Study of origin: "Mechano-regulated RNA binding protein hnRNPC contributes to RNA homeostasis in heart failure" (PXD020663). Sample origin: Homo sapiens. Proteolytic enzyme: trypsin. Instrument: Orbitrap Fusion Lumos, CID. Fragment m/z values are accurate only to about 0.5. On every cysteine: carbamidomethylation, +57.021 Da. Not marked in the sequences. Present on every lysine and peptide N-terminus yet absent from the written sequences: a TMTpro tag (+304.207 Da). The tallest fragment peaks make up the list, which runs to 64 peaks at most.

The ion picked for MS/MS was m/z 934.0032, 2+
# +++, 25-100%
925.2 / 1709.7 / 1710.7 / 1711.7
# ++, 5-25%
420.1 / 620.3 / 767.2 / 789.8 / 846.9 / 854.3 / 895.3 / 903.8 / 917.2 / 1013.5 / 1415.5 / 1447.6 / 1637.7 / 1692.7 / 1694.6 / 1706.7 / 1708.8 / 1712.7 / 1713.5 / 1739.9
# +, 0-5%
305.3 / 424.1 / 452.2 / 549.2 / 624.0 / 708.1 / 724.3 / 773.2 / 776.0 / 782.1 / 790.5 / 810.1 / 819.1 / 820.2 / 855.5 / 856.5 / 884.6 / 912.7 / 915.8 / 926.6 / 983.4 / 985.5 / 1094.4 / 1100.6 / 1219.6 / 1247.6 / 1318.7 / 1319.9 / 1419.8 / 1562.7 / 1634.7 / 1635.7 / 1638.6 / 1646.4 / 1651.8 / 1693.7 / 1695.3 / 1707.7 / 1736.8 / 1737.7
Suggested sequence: FKESFAEMNR, probability 0.99
Chemical formula: C71[13C]14H133N17[15N]4O23S; Monoisotopic mass: 1865.9955 Da; Error: -2.0 ppm; Bonds covered: 8 of 9; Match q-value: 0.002; Order not shown by the fragments: M8-N9
Explained peaks: 925.2: precursor-H2O^2; 854.3: y7; 1447.6: b7; 420.1: y3; 846.9: b9^2; 1692.7: b9; 1013.5: b3; 1415.5: y9; 620.3: y5; 767.2: y6; 985.5: a3; 1318.7: b6; 855.5: y7 13C; 1247.6: b5; 1100.6: b4; 1693.7: b9 13C; 452.2: b1; 884.6: b2; 1219.6: a5; 983.4: y8; 1419.8: a7; 424.1: a1; 549.2: y4; 1319.9: b6 13C